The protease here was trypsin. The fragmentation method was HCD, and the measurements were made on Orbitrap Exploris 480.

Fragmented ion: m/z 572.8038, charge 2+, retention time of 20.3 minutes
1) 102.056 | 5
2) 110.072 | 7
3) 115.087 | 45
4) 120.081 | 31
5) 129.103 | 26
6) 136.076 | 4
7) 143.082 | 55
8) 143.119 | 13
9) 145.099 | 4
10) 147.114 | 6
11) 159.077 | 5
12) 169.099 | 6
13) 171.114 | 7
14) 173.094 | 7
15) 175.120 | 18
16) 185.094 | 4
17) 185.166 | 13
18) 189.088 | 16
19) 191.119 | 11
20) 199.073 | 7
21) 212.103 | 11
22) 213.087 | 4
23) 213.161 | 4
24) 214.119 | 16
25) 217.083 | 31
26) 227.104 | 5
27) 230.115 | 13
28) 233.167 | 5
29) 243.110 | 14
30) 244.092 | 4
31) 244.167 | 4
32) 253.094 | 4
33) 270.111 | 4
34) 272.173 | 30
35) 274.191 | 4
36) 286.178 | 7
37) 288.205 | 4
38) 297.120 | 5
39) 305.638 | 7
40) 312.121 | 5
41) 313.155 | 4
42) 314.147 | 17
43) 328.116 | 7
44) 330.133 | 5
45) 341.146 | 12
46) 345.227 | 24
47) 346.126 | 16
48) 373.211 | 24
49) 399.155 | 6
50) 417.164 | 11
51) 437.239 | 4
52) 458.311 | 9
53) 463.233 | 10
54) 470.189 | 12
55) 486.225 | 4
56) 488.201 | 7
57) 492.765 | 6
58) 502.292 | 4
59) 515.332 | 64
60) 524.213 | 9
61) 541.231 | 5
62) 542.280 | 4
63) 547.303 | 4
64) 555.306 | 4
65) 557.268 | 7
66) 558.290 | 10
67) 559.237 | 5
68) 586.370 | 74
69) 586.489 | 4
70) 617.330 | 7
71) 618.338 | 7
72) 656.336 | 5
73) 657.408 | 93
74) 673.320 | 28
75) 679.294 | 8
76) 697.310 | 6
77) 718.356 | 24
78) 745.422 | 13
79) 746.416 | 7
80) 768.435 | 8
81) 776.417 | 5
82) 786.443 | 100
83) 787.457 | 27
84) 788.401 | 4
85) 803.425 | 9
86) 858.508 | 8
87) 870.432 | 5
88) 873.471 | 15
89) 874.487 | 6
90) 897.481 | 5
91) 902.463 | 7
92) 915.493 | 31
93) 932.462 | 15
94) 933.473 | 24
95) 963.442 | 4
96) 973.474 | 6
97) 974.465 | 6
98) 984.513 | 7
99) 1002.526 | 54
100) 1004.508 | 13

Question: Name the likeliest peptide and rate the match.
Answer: AASEEAAGLGLR
Confidence: 99%

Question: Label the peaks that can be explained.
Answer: 175.120: y_1; 288.205: y_2; 345.227: y_3; 458.311: y_4; 515.332: y_5; 586.370: y_6; 657.408: y_7; 786.443: y_8; 915.493: y_9; 1002.526: y_10; 143.082: b_2; 230.115: b_3; 488.201: b_5; 559.237: b_6; 768.435: y_8-H2O; 897.481: y_9-H2O; 984.513: y_10-H2O; 492.765: y_10-H2O++; 212.103: b_3-H2O; 341.146: b_4-H2O; 470.189: b_5-H2O; 541.231: b_6-H2O; 115.087: a_2; 143.119: int GL-CO; 159.077: int AS; 171.114: int GL; 189.088: int SE-CO; 199.073: int SE-H2O; 217.083: int SE; 312.121: int EEA-H2O; 328.116: int SEE-H2O; 330.133: int EEA; 346.126: int SEE; 417.164: int ASEE; 102.056: Imm-E
Further peaks fit a co-eluting peptide: TAILKDVEVR/2 at m/z 572.34, with 173.094: b_2; 274.191: y_2; 286.178: b_3; 617.330: y_5; 745.422: y_6; 858.508: y_7